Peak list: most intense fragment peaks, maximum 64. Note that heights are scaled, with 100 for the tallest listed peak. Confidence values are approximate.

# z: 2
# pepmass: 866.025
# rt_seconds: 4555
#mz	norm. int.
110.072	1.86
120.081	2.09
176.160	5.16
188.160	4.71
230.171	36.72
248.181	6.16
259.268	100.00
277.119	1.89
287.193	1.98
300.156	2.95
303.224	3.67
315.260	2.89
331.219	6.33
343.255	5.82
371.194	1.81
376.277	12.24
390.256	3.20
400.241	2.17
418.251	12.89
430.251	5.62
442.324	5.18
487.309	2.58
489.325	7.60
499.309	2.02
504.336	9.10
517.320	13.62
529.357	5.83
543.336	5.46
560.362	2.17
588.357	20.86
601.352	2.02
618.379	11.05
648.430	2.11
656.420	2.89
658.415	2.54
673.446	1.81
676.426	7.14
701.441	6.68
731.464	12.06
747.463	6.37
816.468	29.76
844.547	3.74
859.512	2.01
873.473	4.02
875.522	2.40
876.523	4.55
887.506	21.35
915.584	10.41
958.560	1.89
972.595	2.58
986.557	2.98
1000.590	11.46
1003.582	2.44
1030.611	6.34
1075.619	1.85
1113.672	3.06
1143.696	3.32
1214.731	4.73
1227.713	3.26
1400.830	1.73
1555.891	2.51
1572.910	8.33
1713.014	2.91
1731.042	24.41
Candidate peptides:
1. (+229.16)-TSVAIDAILNQK(+229.16) [99%]
Formula: C71[13C]8H137N17[15N]2O23 | Matched intensity: 59% | Source protein: ATP synthase subunit alpha (atpA, P37808) | Organism: Bacillus subtilis
Annotation: 230.17 tag ion; 816.47 b6; 1731.04 parent; 887.51 b7; 588.36 b4; 517.32 b3; 418.25 b2; 376.28 y1; 731.46 y4; 1000.59 b8; 618.38 y3; 915.58 y6; 504.34 y2; 489.33 a3; 701.44 b5; 1030.61 y7; 331.22 b1; 1214.73 y9; 844.55 y5; 303.22 a1; 1143.70 y8; 1227.71 b10; 390.26 a2; 1113.67 b9; 300.16 internal AID; 487.31 y2-NH3; 972.60 a8; 400.24 b2-H2O; 560.36 a4; 499.31 b3-H2O; 601.35 y3-NH3; 859.51 a7; 371.19 internal AIDA; 673.45 a5; 1400.83 y11
Probable co-eluting peptide: (+229.16)-LVSFAQQNM(+15.99)GGGQF, 2+, precursor 864.93. Ions: 442.32 b2; 529.36 b3; 676.43 b4; 747.46 b5; 875.52 b6; 1003.58 b7

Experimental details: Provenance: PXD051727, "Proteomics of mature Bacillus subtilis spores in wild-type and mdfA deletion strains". Sample organism: Bacillus subtilis PY79. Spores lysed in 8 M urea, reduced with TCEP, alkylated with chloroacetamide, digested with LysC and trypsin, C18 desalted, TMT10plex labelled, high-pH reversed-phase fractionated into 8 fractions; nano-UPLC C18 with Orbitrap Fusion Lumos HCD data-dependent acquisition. Recorded for this sample: strain: PY79; material: mature spores; extract: high pH reversed-phase peptide fraction; fraction: 6. Proteolysis: trypsin.